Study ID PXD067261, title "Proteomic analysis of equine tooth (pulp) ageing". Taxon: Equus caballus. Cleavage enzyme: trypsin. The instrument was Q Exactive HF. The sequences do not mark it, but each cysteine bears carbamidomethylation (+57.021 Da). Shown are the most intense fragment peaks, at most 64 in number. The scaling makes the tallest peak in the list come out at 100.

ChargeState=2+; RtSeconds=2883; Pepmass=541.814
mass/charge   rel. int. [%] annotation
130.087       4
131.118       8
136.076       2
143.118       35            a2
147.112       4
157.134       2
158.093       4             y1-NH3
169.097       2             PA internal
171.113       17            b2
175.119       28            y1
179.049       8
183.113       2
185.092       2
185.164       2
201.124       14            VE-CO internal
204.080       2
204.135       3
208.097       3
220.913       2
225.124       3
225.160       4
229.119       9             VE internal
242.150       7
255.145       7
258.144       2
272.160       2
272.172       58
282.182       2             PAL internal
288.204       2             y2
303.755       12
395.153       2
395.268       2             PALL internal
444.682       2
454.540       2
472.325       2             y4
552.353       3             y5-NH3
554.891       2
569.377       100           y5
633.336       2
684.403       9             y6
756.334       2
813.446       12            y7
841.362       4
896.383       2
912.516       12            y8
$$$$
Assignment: GLVEDPALLR
Est. probability: 99%
Not ruled out: none close
Modified residues: none
Elemental formula: C48H83N13O15
Theoretical neutral mass: 1081.6132 Da
Share of listed intensity explained: 62%
Cleavages seen: 7 of 9
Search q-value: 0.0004
Measured neutral mass: 1081.613 Da
Order not shown by the fragments: G1-L2, A7-L8